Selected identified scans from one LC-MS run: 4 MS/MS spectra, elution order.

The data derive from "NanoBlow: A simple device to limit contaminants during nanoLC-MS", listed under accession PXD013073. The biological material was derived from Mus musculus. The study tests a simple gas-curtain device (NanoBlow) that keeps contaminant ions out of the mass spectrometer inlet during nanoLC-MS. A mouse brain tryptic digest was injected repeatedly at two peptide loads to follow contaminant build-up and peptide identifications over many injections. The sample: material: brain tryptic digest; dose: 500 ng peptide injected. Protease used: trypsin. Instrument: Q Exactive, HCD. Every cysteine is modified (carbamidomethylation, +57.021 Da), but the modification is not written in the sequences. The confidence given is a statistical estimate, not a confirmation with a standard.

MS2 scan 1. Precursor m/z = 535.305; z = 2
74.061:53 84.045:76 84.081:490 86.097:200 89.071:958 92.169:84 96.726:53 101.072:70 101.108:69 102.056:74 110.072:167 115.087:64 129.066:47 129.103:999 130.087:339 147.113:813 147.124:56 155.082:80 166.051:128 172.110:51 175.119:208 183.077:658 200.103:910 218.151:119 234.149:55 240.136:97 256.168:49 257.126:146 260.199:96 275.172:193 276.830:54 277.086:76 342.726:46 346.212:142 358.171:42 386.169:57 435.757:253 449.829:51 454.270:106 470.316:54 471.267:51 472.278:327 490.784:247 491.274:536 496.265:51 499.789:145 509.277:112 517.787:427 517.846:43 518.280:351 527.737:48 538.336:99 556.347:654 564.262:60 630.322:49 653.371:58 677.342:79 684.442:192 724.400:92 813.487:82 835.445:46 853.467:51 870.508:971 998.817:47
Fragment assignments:
84.045	immonium E-H2O
84.081	immonium K-NH3
86.097	immonium L/I
101.072	immonium Q
101.108	immonium K
102.056	immonium E
129.066	int(AG)
129.103	y1-H2O
130.087	y1-NH3
147.113	y1
172.110	a2
183.077	b2-NH3
200.103	b2
218.151	y2
257.126	b3
275.172	y3
342.726	y7++
346.212	y4
358.171	a4
386.169	b4
435.757	y9++
490.784	y10-H2O++
491.274	y10-NH3++
499.789	y10++
556.347	y6
684.442	y7
724.400	b7
813.487	y8
835.445	b9-NH3
870.508	y9
Proposed sequence: AQGEKPLAGAK, 99%
Mods: none

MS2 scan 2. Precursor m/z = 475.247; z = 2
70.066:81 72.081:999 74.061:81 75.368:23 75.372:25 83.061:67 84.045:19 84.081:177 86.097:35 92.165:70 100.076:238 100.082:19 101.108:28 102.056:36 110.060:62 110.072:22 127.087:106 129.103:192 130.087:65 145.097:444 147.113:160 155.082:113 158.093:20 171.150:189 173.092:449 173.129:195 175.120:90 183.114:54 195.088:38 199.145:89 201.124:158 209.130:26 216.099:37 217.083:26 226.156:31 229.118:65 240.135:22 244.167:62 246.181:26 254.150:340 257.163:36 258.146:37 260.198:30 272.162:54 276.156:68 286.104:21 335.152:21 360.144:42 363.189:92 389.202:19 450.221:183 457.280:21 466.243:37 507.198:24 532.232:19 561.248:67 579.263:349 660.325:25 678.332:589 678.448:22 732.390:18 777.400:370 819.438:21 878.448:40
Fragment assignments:
72.081	immonium V
74.061	immonium T
84.045	immonium E-H2O
84.081	immonium K-NH3
101.108	immonium K
102.056	immonium E
129.103	y1-H2O
130.087	y1-NH3
145.097	a2
147.113	y1
155.082	b2-H2O
171.150	int(VV-CO)
173.092	b2
173.129	int(TV-CO)
183.114	int(TV-H2O)
199.145	int(VV)
201.124	int(TV)
217.083	int(ES)
229.118	int(VE)
244.167	a3
254.150	b3-H2O
258.146	y2-H2O
272.162	b3
276.156	y2
363.189	y3
389.202	y7++
450.221	y4
466.243	precursor-H2O++
561.248	y5-H2O
579.263	y5
660.325	y6-H2O
678.332	y6
777.400	y7
878.448	y8
Proposed sequence: ATVVESSEK, 99%
Mods: none
Source protein: 14-3-3 protein gamma (Ywhag, P61982)
Protein positions: 144-152

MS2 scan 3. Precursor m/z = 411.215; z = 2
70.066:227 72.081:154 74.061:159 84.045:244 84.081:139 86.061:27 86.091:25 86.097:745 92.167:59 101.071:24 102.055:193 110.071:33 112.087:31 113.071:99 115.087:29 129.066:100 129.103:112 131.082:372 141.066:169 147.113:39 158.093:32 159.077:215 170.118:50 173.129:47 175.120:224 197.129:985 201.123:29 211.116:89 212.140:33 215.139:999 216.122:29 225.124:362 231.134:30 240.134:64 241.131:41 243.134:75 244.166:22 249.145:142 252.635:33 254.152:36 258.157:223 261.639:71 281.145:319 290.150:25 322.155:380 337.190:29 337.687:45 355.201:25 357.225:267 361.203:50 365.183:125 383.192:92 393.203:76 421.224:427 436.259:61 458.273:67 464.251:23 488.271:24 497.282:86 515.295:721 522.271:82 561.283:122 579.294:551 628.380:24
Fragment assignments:
72.081	immonium V
74.061	immonium T
84.045	immonium E-H2O
86.097	immonium L/I
102.055	a1
112.087	immonium R-NH3
131.082	int(GT-CO)
141.066	int(GT-H2O)
158.093	y1-NH3
159.077	int(GT)
173.129	int(TV-CO)
175.120	y1
201.123	int(TV)
215.139	a2
225.124	b2-H2O
243.134	b2
252.635	y4-H2O++
258.157	y2-CH4SO
261.639	y4++
281.145	y5-H2O++
290.150	y5++
322.155	y2
337.687	y6-H2O++
357.225	y3-CH4SO
383.192	b4-H2O
421.224	y3
458.273	y4-CH4SO
515.295	y5-CH4SO
522.271	y4
561.283	y5-H2O
579.294	y5
628.380	y6-CH4SO
Proposed sequence: ELGTVM[+15.9949]R, 99%
Mods: oxidation on M6

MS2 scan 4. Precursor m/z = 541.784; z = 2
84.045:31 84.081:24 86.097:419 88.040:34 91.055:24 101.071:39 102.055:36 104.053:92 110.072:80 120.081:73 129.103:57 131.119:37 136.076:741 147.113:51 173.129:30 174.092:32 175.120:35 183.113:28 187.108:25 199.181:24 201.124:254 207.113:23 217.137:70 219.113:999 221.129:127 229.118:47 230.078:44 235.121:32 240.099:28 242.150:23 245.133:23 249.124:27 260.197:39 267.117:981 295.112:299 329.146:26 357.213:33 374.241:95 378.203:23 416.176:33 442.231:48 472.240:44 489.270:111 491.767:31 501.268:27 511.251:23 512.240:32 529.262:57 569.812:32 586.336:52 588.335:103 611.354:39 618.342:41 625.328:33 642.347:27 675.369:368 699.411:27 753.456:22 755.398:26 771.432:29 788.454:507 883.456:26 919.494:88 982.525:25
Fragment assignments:
84.081	immonium K-NH3
86.097	immonium L/I
88.040	immonium D
104.053	immonium M
129.103	y1-H2O
136.076	immonium Y
147.113	y1
173.129	int(LS-CO)
183.113	int(LS-H2O)
187.108	int(SV)
201.124	int(LS)
217.137	int(ML-CO)
230.078	int(DN)
245.133	int(ML)
260.197	y2
267.117	a2
295.112	b2
329.146	int(VDN)
357.213	y3-NH3
374.241	y3
416.176	int(SVDN)
442.231	int(VDNL)
472.240	y4-NH3
489.270	y4
588.335	y5
675.369	y6
771.432	y7-NH3
788.454	y7
919.494	y8
Proposed sequence: YMLSVDNLK, 99%
Mods: none
Source protein: Dynamin-1 (Dnm1, P39053)
Protein positions: 563-571